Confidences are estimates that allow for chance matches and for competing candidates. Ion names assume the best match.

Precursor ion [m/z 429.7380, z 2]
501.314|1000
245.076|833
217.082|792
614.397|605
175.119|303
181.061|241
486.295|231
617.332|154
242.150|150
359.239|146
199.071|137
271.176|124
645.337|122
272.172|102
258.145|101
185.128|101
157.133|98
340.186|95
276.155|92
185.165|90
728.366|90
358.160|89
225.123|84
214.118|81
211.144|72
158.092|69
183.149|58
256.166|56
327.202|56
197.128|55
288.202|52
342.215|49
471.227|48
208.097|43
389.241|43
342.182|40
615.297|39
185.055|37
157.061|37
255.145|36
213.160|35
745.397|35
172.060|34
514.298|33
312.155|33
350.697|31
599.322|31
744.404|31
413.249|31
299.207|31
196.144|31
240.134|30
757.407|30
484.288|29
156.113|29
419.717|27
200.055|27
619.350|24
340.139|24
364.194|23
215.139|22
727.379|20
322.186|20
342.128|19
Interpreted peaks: 175.12 is y1 +R | 288.20 is y2 +L | 359.24 is y3 +A | 501.31 is y5 +AA | 614.40 is y6 +L | 245.08 is b2 +DE | 358.16 is b3 +L | 158.09 is y1-NH3 | 271.18 is y2-NH3 | 342.22 is y3-NH3 | 413.25 is y4-NH3 | 484.29 is y5-NH3 | 217.08 is a2 | 157.13 is LA-CO internal | 185.13 is LA internal | 214.12 is AAA internal | 256.17 is LAA internal | 327.20 is LAAA internal
Assignment: DELAAALR (confidence 99%)
Formula: C36H63N11O13
Monoisotopic mass: 857.4607 Da
Backbone bonds with an ion: 5 of 7
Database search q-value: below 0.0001
From protein: D-isomer specific 2-hydroxyacid dehydrogenase family protein (SPO0632, Q5LVR8)
Location: 40-47
Order not shown by the fragments: D1-E2

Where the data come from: Species listed for the study: Alteromonas macleodii and Ruegeria pomeroyi DSS-3. The sample was digested using trypsin. The mass spectrometer was Orbitrap Fusion.